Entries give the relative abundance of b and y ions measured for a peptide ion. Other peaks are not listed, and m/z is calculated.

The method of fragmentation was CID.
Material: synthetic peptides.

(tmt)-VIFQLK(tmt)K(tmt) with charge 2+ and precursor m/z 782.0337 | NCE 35
329.239[65%] = b1+
376.276[36%] = y1+
442.323[64%] = b2+
487.842[9%] = y4++
561.376[34%] = y5++
589.391[39%] = b3+
594.399[44%] = b6++
617.918[39%] = y6++
717.450[47%] = b4+
733.534[54%] = y2+
830.534[28%] = b5+
846.618[54%] = y3+
974.676[50%] = y4+
1121.745[100%] = y5+
1187.792[40%] = b6+
1234.829[96%] = y6+

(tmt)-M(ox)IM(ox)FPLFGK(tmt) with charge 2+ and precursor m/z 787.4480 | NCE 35
376.276[100%] = y1+
377.206[67%] = b1+
433.297[33%] = y2+
490.290[17%] = b2+
580.366[33%] = y3+
637.325[17%] = b3+
790.502[17%] = y5+
937.571[33%] = y6+
1084.606[17%] = y7+
1197.690[33%] = y8+
1198.620[33%] = b8+

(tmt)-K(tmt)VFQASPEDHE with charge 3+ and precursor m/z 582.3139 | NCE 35
285.119[5%] = y2+
294.218[1%] = b1++
343.752[3%] = b2++
400.146[5%] = y3+
417.286[4%] = b3++
481.315[8%] = b4++
516.834[9%] = b5++
560.350[17%] = b6++
608.876[2%] = b7++
626.242[3%] = y5+
673.398[30%] = b8++
713.274[2%] = y6+
730.911[100%] = b9++
784.311[1%] = y7+
799.441[2%] = b10++
1119.693[1%] = b6+

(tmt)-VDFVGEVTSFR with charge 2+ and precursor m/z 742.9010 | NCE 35
305.171[4%] = y5++
322.187[2%] = y2+
329.239[16%] = b1+
409.219[3%] = y3+
444.266[88%] = b2+
510.267[5%] = y4+
591.334[30%] = b3+
609.336[45%] = y5+
690.402[36%] = b4+
747.424[10%] = b5+
795.400[35%] = y7+
876.466[66%] = b6+
894.468[24%] = y8+
975.535[25%] = b7+
1041.536[100%] = y9+
1076.583[14%] = b8+
1156.563[48%] = y10+
1163.615[6%] = b9+
1310.683[5%] = b10+

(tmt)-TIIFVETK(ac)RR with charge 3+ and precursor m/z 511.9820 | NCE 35
175.119[19%] = y1+
251.166[3%] = y3++
301.690[88%] = y4++
331.218[9%] = b1+
366.212[5%] = y5++
415.746[10%] = y6++
444.302[33%] = b2+
489.280[8%] = y7++
501.326[8%] = y3+
545.822[6%] = y8++
557.386[92%] = b3+
602.373[27%] = y4+
680.414[100%] = b9++
704.454[100%] = b4+
731.416[7%] = y5+
803.523[27%] = b5+
830.484[1%] = y6+
932.565[27%] = b6+
1033.613[2%] = b7+
1203.721[2%] = y9+

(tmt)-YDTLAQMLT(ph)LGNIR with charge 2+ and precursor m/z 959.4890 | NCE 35
288.203[5%] = y2+
393.234[6%] = b1+
402.246[6%] = y3+
459.267[33%] = y4+
499.249[1%] = y8++
508.260[69%] = b2+
572.352[100%] = y5+
609.308[18%] = b3+
655.339[27%] = y11++
722.392[29%] = b4+
753.365[11%] = y6+
793.429[36%] = b5+
866.450[40%] = y7+
921.488[32%] = b6+
997.490[10%] = y8+
1052.528[26%] = b7+
1165.612[30%] = b8+
1196.586[14%] = y10+
1309.670[3%] = y11+
1410.717[23%] = y12+
1459.711[1%] = b10+
1516.732[5%] = b11+
1525.744[3%] = y13+
1630.775[3%] = b12+
1743.859[3%] = b13+